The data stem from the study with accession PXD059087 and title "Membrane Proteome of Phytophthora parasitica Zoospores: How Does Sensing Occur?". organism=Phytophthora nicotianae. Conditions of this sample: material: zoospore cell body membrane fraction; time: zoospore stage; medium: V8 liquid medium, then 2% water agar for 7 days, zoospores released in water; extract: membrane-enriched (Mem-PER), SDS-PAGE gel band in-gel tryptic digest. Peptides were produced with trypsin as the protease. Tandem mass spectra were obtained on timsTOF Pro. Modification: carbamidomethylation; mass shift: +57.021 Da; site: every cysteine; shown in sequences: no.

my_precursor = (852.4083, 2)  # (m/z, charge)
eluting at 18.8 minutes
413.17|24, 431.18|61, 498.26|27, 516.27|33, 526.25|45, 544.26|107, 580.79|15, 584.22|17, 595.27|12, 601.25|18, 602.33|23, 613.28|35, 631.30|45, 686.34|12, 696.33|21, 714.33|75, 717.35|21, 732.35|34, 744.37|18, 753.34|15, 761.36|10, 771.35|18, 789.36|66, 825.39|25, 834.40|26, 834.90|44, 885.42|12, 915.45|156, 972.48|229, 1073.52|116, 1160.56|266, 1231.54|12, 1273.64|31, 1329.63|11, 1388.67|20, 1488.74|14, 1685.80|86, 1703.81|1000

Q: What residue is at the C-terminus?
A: Arginine [R].

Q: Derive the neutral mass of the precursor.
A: Neutral mass = 2 × (m/z − 1.00728) = 1702.802 Da.

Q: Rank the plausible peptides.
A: ESVDISTGPTDEQVAR
Conf.: very strong, 99%

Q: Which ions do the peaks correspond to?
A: 413.17 (b4-H2O), 431.18 (b4), 516.27 (a5), 526.25 (b5-H2O), 544.26 (b5), 580.79 (y11++), 602.33 (y5), 613.28 (b6-H2O), 631.30 (b6), 714.33 (b7-H2O), 717.35 (y6), 732.35 (b7), 744.37 (y14++), 761.36 (a8), 771.35 (b8-H2O), 789.36 (b8), 915.45 (y8), 972.48 (y9), 1073.52 (y10), 1160.56 (y11), 1231.54 (b12), 1273.64 (y12), 1388.67 (y13), 1703.81 (parent)